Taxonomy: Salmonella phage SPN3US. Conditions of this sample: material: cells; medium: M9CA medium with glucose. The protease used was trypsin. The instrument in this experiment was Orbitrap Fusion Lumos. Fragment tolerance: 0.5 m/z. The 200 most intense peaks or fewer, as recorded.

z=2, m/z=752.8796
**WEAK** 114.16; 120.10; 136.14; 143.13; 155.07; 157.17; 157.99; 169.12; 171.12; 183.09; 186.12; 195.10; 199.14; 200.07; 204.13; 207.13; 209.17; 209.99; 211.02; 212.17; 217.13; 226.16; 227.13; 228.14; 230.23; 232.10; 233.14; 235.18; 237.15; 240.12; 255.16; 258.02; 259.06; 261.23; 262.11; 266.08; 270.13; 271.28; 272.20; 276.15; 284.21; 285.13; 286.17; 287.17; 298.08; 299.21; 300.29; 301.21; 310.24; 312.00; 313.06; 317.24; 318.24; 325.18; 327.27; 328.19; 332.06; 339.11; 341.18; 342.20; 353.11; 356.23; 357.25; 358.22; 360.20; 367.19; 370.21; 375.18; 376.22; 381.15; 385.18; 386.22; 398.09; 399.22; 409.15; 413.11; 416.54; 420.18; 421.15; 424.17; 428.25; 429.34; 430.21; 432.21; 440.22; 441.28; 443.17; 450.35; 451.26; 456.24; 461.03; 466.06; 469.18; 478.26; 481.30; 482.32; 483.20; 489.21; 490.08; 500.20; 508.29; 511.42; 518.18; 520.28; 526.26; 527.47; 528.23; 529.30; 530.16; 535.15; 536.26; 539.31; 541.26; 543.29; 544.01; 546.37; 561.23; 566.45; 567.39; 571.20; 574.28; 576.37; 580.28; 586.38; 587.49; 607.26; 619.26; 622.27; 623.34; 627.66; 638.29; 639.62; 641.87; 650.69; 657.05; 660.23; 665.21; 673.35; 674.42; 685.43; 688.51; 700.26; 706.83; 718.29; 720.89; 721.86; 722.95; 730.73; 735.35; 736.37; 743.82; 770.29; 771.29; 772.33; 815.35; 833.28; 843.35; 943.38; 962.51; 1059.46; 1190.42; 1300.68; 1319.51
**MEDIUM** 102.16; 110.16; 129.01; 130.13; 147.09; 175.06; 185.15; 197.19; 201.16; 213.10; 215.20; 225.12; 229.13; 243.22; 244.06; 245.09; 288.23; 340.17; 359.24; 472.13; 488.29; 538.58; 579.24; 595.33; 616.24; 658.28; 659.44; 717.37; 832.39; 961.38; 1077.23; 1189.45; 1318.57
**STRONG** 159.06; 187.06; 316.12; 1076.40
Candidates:
1. SVEIDEDTKEALR, confident
PTMs: none
Formula: C62H105N17O26
Mass error: +2.0 ppm
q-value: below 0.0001
From protein: Uncharacterized protein (SPN3US_0175, G5DER8)
Position in protein: 209-221
Species: Salmonella phage
Measured neutral mass: 1503.745 Da
Residues whose order the peaks leave open: S1-V2
Labelled peaks: y1 at 175.06, y2 at 288.23, y3 at 359.24, y4 at 488.29, y5 at 616.24, y6 at 717.37, y7 at 832.39, y8 at 961.38, y9 at 1076.40, y9++ at 538.58, y10 at 1189.45, y10++ at 595.33, y11 at 1318.57, b2 at 187.06, b3 at 316.12, b6 at 673.35, b2-H2O at 169.12, b3-H2O at 298.08, b5-H2O at 526.26, b7-H2O at 770.29, a2 at 159.06, y3 M+1 at 360.20, y4 M+1 at 489.21, y6 M+1 at 718.29, y7 M+1 at 833.28, y8 M+1 at 962.51, y9 M+1 at 1077.23, y10 M+1 at 1190.42, y11 M+1 at 1319.51